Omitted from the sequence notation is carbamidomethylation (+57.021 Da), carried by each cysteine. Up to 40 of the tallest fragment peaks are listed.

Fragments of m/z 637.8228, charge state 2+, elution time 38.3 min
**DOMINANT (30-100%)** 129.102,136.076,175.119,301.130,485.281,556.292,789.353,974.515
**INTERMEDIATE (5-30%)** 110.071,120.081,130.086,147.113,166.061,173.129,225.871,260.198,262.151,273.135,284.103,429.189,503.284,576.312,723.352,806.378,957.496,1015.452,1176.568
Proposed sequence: YHQETLENLK
How sure: 99%
Mods: none
Calculated monoisotopic mass: 1273.6303 Da
Error: +0.6 ppm
Intensity explained: 57%
Bonds covered: 6 of 9
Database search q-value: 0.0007
Labelled peaks: 110.071 H immonium, 129.102 y1-H2O, 130.086 y1-NH3, 136.076 Y immonium, 147.113 y1, 260.198 y2, 273.135 a2, 301.130 b2, 429.189 b3, 503.284 y4, 556.292 y9(2+), 957.496 y8-NH3, 974.515 y8, 1015.452 b8

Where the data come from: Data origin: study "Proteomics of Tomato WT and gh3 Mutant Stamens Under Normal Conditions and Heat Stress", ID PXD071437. The sample comes from Solanum lycopersicum. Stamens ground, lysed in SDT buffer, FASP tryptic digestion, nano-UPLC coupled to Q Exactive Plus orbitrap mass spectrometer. Sample conditions: strain: Micro-Tom; material: stamens from 10 mm floral buds. Protein cleavage by trypsin.